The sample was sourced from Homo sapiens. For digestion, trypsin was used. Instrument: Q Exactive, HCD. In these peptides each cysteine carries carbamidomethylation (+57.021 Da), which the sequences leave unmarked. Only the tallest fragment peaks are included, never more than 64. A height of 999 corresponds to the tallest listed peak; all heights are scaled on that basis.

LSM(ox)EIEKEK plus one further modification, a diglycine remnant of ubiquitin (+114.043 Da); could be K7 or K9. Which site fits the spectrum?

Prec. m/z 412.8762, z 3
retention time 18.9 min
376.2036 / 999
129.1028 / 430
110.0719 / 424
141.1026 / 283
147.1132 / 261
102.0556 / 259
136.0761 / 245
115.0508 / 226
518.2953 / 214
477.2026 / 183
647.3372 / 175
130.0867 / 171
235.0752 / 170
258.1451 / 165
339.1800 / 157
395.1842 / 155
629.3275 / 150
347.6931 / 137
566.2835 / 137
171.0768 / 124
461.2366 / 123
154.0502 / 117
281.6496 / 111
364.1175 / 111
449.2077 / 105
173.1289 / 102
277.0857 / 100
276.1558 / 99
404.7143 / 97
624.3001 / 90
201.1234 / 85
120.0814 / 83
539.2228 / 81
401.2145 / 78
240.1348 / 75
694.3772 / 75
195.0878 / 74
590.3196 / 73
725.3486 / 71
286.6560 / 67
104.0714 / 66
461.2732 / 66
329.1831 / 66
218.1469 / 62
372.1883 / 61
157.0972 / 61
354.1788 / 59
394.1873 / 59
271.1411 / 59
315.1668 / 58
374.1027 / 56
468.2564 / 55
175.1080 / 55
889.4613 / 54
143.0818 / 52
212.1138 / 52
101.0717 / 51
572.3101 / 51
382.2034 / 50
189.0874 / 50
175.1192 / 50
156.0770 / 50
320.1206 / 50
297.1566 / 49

The modification is placed on K7, which gives LSM(ox)EIEK(gg)EK. Evidence: y1 at 147.1132 and y2 at 276.1558. Fits K7. Does not fit K9.

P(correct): 0.99
Assignments: 102.0556 -> immonium E, 129.1028 -> y1-H2O, 130.0867 -> y1-NH3, 147.1132 -> y1, 173.1289 -> a2, 201.1234 -> b2, 258.1451 -> y2-H2O, 276.1558 -> y2, 315.1668 -> y4-H2O++, 364.1175 -> int(SM(ox)E), 449.2077 -> a4, 477.2026 -> b4, 518.2953 -> y3, 629.3275 -> y4-H2O, 647.3372 -> y4, 889.4613 -> y6